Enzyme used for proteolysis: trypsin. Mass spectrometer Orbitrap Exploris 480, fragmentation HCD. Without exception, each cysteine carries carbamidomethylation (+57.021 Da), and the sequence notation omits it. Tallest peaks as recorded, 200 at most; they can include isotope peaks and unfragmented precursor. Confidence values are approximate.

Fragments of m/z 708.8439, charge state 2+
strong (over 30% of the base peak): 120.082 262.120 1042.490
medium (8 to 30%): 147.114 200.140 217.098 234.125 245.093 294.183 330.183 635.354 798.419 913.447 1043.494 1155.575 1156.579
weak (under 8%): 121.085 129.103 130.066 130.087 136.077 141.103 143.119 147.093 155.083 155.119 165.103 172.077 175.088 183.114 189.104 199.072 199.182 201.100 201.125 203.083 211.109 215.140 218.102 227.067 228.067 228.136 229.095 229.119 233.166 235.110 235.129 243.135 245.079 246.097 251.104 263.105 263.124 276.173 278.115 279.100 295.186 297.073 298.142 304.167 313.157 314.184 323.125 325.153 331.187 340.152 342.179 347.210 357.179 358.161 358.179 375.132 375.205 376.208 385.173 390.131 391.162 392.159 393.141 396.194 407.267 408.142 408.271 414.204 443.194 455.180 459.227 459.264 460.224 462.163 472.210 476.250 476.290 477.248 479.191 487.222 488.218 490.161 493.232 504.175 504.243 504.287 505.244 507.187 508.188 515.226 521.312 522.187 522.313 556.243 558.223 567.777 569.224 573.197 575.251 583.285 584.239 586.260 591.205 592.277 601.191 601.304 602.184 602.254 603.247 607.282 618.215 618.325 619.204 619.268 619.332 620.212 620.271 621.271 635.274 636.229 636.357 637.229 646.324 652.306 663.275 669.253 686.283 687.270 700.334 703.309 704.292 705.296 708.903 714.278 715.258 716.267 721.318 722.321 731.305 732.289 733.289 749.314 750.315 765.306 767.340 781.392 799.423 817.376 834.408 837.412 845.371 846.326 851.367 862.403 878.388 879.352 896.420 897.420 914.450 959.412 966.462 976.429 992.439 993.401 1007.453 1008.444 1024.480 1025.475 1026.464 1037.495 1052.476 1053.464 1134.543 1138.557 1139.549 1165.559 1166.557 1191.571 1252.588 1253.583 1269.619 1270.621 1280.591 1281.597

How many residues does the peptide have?
A total of 11 residues.

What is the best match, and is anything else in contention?
- FNIEDYNNIFK | very high

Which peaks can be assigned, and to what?
120.082 immonium F
121.085 immonium F isotope
129.103 y1-H2O
130.087 y1-NH3
136.077 immonium Y
147.114 y1
200.140 internal NI-CO
201.100 internal NN-CO
215.140 internal IE-CO
227.067 internal ED-H2O
228.136 internal NI
229.095 internal NN
234.125 a2
235.129 a2 isotope
243.135 internal IE
245.079 internal ED
245.093 b2-NH3
246.097 b2-NH3 isotope
251.104 internal DY-CO
262.120 b2
263.124 b2 isotope
276.173 y2-H2O
278.115 internal YN
279.100 internal DY
294.183 y2
295.186 y2 isotope
340.152 internal IED-H2O
342.179 internal NNI
347.210 a3
357.179 internal NIE
358.161 internal IED
358.179 b3-NH3
375.205 b3
376.208 b3 isotope
390.131 internal EDY-H2O
392.159 internal YNN
393.141 internal DYN
407.267 y3
408.142 internal EDY
408.271 y3 isotope
472.210 internal NIED
476.250 a4
487.222 b4-NH3
504.243 b4
504.287 y4-NH3
505.244 internal YNNI
507.187 internal DYNN
508.188 internal DYNN isotope
521.312 y4
522.187 internal EDYN
522.313 y4 isotope
602.254 b5-NH3
618.325 y5-NH3
619.332 y5-NH3 isotope
635.354 y5
636.357 y5 isotope
700.334 prec-NH3++
781.392 y6-NH3
798.419 y6
799.423 y6 isotope
879.352 b7-NH3
896.420 y7-NH3
897.420 y7-NH3 isotope
913.447 y7
914.450 y7 isotope
993.401 b8-NH3
1024.480 y8-H2O
1025.475 y8-H2O isotope
1042.490 y8
1043.494 y8 isotope
1138.557 y9-NH3
1155.575 y9
1156.579 y9 isotope
1269.619 y10
1270.621 y10 isotope

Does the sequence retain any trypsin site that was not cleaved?
No missed cleavages.

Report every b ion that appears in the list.
b2, b3 and b4.

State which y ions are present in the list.
y1, y2, y3, y4, y5, y6, y7, y8, y9 and y10.

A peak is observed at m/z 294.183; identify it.
Ion: y2. m/z: 294.183. Corresponds to the last 2 residues (FK), charge 1+.